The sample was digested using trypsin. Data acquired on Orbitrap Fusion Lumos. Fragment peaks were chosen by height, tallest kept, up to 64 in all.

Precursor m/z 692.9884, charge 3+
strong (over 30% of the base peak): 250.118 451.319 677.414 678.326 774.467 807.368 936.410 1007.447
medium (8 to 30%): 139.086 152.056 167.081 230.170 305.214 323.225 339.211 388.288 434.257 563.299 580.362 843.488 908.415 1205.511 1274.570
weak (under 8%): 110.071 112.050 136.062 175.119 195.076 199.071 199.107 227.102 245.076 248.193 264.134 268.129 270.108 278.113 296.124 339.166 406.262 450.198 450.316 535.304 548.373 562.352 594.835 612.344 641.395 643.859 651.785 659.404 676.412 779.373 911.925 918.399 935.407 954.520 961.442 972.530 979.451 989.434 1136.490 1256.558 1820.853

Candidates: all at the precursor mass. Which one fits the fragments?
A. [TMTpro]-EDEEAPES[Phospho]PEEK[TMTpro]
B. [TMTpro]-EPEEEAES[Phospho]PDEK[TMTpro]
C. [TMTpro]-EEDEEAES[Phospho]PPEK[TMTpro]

C: [TMTpro]-EEDEEAES[Phospho]PPEK[TMTpro]. How many b and y ions match? 5 for A, 3 for B and 12 for C.

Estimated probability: 0.99
Peak assignments: 677.414 y3, 936.410 b5, 451.319 y1, 1007.447 b6, 774.467 y4, 807.368 b4, 678.326 b3, 580.362 y2, 339.211 y3(2+), 305.214 intact tag, 843.488 y5-H3PO4, 434.257 b1, 1205.511 b8-H3PO4, 908.415 a5, 563.299 b2, 562.352 y2-H2O, 779.373 a4, 979.451 a6, 989.434 b6-H2O, 972.530 y6-H3PO4, 1136.490 b7, 659.404 y3-H2O, 918.399 b5-H2O, 245.076 ED internal, 227.102 PE internal, 406.262 a1, 199.107 PE-CO internal, 535.304 a2